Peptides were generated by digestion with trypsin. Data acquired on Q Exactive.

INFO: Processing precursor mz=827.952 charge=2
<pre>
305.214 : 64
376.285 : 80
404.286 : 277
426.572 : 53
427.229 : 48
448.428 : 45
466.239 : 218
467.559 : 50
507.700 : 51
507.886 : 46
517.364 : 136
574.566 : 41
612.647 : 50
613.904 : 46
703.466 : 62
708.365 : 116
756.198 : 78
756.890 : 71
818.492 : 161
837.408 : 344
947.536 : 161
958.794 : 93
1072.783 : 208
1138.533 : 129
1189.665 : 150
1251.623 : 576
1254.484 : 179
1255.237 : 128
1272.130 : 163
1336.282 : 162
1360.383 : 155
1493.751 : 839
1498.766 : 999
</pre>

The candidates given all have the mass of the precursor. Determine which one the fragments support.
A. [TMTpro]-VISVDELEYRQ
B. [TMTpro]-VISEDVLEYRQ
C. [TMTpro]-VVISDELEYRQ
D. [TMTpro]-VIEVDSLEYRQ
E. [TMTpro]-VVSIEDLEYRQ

Final answer: A, [TMTpro]-VISVDELEYRQ. Matched b and y ions: 11 for A, 8 for B, 9 for C, 8 for D and 7 for E.

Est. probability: 99%
Peak annotations: 305.214 [tag ion], 376.285 [a1], 404.286 [b1], 466.239 [y3], 517.364 [b2], 703.466 [b4], 708.365 [y5], 818.492 [b5], 837.408 [y6], 947.536 [b6], 1138.533 [y9], 1189.665 [b8], 1251.623 [y10]